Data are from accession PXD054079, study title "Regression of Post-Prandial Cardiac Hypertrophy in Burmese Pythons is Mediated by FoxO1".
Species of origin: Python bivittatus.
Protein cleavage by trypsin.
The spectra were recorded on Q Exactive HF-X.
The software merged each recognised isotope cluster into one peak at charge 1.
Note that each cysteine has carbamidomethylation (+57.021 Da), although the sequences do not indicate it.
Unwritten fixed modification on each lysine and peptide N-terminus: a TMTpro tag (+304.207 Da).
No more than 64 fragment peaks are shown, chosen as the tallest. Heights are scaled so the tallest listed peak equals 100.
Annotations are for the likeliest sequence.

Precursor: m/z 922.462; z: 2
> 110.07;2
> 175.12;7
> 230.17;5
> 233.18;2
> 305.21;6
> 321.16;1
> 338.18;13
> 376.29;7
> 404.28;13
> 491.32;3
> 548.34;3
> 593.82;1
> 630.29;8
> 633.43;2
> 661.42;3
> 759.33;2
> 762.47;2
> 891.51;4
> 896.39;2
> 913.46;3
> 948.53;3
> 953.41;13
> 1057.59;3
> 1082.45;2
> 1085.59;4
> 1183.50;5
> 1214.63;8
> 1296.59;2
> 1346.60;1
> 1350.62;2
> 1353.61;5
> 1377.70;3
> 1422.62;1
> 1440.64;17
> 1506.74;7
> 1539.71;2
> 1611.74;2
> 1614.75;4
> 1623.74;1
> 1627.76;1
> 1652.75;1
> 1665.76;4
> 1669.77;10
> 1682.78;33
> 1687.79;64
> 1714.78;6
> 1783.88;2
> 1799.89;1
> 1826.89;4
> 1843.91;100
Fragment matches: 175.12 is y1+; 338.18 is y2+; 630.29 is y4+; 759.33 is y5+; 896.39 is y6+; 953.41 is y7+; 1082.45 is y8+; 1183.50 is y9+; 1296.59 is y10+; 1353.61 is y11+; 1440.64 is y12+; 404.28 is b1+; 491.32 is b2+; 548.34 is b3+; 661.42 is b4+; 762.47 is b5+; 891.51 is b6+; 948.53 is b7+; 1085.59 is b8+; 1214.63 is b9+; 1377.70 is b10+; 1506.74 is b11+; 321.16 is y2-NH3+; 1422.62 is y12-H2O+; 376.29 is a1+; 633.43 is a4+; 1057.59 is a8+; 913.46 is prec-H2O++; 1843.91 is prec+; 110.07 is immonium H; 305.21 is cleaved tag
Assignment: VSGLTEGHEYEYR
Confidence: 0.99
Modifications: only the fixed ones
Molecular formula: C75[13C]7H123N19[15N]2O27
Calculated monoisotopic mass: 1842.9073 Da
Bonds covered: 12 of 12
From protein: Titin (TTN, A0A9F5I8Y1)
Protein's organism: Python bivittatus
Neutral mass: 1842.909 Da